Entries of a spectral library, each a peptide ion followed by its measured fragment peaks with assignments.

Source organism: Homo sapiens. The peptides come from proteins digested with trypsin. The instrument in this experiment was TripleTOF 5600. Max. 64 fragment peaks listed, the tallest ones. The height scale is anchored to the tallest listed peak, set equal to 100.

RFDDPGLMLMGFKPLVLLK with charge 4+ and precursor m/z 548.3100
84.078	8	?
86.093	15	?
104.049	11	?
129.101	15	?
217.128	16	?
217.142	21	?
245.127	18	?
259.157	6	?
260.193	13	y2
310.210	10	?
356.168	10	?
373.282	10	y3
445.219	6	?
462.246	10	?
469.265	10	?
472.340	6	?
488.228	11	?
507.842	19	y9²⁺
517.209	13	b4-NH3
522.303	13	?
534.214	31	?
534.237	100	b4
535.267	10	?
573.344	9	?
573.377	33	?
623.338	10	?
623.381	11	?
629.910	21	y11²⁺
630.397	16	?
645.373	8	?
660.301	15	?
682.498	36	y6
682.515	15	?
688.299	73	b6
688.320	89	?
695.421	56	y12²⁺
695.935	34	?
751.969	30	y13²⁺
755.466	10	?
773.395	23	a7
773.420	15	?
780.502	11	?
780.980	11	?
782.353	10	?
799.348	12	?
801.362	24	?
801.391	36	b7
801.417	45	?
810.581	19	y7
868.576	10	?
886.534	11	y16²⁺
904.451	10	?
906.471	9	?
928.431	13	?
932.409	12	?
932.470	10	?
933.421	15	?
957.658	18	y8
999.607	12	?
1014.680	15	y9
1045.528	9	b9
1130.668	13	?
1138.568	11	?
1145.718	13	y10
Match confidence: 0.99

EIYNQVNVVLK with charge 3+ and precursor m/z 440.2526
84.045	12	imm E-H2O
101.070	10	imm Q
120.076	20	?
136.074	12	imm Y
143.114	14	?
147.108	12	?
197.122	16	?
197.133	14	?
214.115	12	?
215.127	14	?
215.139	18	a2
242.182	14	?
243.104	10	?
243.130	13	b2
260.194	25	y2
278.109	20	?
294.179	12	?
311.153	8	?
313.180	23	?
359.263	18	y3
388.179	18	b3-H2O
406.174	21	int YNQ
423.233	12	?
443.198	10	?
457.186	9	?
457.218	9	?
458.336	23	y4
468.244	13	?
493.295	12	?
502.233	16	b4-H2O
509.281	10	?
519.246	8	?
520.242	27	b4
525.253	13	?
530.289	10	y9-NH3²⁺
537.273	10	?
539.300	8	?
565.334	9	?
572.370	100	y5
572.391	33	?
583.344	14	?
620.345	9	?
622.376	10	?
630.293	28	b5-H2O
633.354	11	?
645.356	11	?
648.274	14	?
648.310	32	b5
651.345	15	?
671.445	25	y6
702.330	4	?
702.395	5	?
735.428	4	?
756.359	7	?
757.319	4	?
782.494	5	?
796.446	6	?
798.411	14	?
799.515	4	y7
810.379	4	?
827.338	4	?
844.377	4	b7-NH3
896.438	4	?
Match confidence: 0.99

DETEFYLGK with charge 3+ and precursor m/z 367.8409
84.081	9	imm K-NH3
86.095	19	imm L/I
120.078	35	?
129.098	10	?
130.084	8	y1-NH3
136.074	67	imm Y
147.110	15	?
157.131	38	?
158.127	4	?
158.137	7	?
181.057	4	?
185.126	18	?
186.125	9	y2-H2O
203.098	6	?
204.132	56	y2
213.080	7	?
217.081	14	a2
231.093	18	?
231.114	4	?
245.077	24	b2
249.160	6	?
260.191	5	?
288.621	6	?
290.148	8	?
291.156	6	?
310.096	4	?
317.219	99	y3
328.114	30	b3-H2O
332.217	5	?
346.120	20	b3
378.152	5	?
378.173	11	?
392.147	4	?
408.270	4	?
429.215	4	?
431.140	4	?
447.172	4	a4
457.158	36	b4-H2O
475.154	20	?
475.171	27	b4
478.314	6	?
479.298	9	?
480.270	38	?
480.288	33	y4
549.314	6	?
549.343	36	?
550.314	19	?
550.344	100	?
551.340	7	?
576.232	7	?
586.213	9	?
594.239	7	a5
604.204	8	?
604.231	12	b5-H2O
622.231	36	b5
622.252	6	?
622.271	5	?
627.323	8	?
627.354	11	y5
663.417	5	?
738.381	4	y6-H2O
767.276	6	b6-H2O
785.306	12	b6
Match confidence: 0.99